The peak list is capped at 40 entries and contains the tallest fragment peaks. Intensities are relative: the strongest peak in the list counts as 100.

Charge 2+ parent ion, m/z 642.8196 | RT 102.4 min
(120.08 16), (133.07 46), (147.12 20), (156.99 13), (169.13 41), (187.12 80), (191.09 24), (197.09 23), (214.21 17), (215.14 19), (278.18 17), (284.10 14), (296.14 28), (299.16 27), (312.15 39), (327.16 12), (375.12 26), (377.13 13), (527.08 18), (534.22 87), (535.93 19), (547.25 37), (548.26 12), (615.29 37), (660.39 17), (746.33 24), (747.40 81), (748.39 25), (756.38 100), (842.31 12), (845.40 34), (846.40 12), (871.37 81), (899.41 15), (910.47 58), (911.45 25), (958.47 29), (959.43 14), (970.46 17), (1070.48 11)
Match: DVC[Carbamidomethyl]YSIGLVMK
Confidence: 99%
Modified residues: carbamidomethylation on C3; Intensity explained: 39%; Bond coverage: 8 of 10; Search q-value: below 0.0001; Observed mass: 1283.625 Da; Residues whose order the peaks leave open: D1-V2, G7-L8
Assignments: {"747.40": "y7", "187.12": "a2", "910.47": "y8", "547.25": "y5", "375.12": "b3", "748.39": "y7 isotope", "911.45": "y8 isotope", "197.09": "b2-H2O", "147.12": "y1", "535.93": "y9++", "215.14": "b2", "660.39": "y6", "278.18": "y2", "377.13": "y3", "548.26": "y5 isotope", "1070.48": "y9"}

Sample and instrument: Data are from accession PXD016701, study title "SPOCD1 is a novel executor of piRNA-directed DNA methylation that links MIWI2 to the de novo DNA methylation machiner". The sample under study is from Mus musculus. The study asks how the piRNA-guided protein MIWI2 directs de novo DNA methylation of young transposable elements in male foetal germ cells. Anti-HA affinity purifications from foetal testes of mice carrying HA-tagged SPOCD1 were compared with the same purification from wild-type testes to find SPOCD1-associated proteins, with lysates treated with benzonase. Recorded for this sample: material: foetal testis; time: embryonic day 16.5; genotype: Spocd1 HA-tagged (Spocd1HA/+); treatment: benzonase; extract: anti-HA immunoprecipitation. Digestion enzyme: trypsin. Instrument and fragmentation method: Orbitrap Fusion Lumos, HCD. Fragment tolerance: 0.5 m/z.